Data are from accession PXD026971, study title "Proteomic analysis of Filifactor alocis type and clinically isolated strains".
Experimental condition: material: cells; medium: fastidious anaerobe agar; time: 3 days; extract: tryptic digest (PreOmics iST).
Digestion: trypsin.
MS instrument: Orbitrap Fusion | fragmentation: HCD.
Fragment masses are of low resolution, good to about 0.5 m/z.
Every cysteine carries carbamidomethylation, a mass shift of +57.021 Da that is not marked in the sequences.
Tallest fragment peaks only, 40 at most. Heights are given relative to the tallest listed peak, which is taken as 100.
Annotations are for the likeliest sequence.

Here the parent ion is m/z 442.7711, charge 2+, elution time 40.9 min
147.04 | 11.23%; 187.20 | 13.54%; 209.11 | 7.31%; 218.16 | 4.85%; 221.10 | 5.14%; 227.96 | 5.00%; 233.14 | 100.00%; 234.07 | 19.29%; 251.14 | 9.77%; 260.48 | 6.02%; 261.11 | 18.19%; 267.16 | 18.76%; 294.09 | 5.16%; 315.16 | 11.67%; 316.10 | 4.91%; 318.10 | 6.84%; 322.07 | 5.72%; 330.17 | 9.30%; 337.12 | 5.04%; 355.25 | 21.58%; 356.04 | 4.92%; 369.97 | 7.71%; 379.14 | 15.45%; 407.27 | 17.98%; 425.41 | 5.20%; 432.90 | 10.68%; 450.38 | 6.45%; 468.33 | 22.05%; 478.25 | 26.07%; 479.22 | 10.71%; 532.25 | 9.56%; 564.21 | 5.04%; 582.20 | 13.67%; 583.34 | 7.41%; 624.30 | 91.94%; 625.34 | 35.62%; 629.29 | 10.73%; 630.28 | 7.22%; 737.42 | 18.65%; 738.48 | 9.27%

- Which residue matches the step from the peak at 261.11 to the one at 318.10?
  The spacing comes out at 56.99. That corresponds to glycine (G), residue mass 57.02.

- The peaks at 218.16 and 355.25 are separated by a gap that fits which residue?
  The step is 137.09; histidine (H) has residue mass 137.06 and matches it.

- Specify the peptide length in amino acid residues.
  The peptide is 8 residues long.

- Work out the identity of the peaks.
  147.04,y1
218.16,y2
355.25,y3
468.33,y4
624.30,y6
737.42,y7
261.11,b2
318.10,b3
337.12,y3-H2O
233.14,a2
625.34,y6 13C

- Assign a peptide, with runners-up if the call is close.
  FLGVLHAK
P(correct): 0.99
Alternative assignments: none found

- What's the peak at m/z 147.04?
  The peak at m/z 147.04 is assigned to y1, which represents the last residue (K), charge 1+.

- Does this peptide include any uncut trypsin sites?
  Count: 0.

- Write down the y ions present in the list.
  y1, y2, y3, y4, y6 and y7.

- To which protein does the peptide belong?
  CBS domain protein (HMPREF0389_00578, D6GSM0), residues 45 to 52.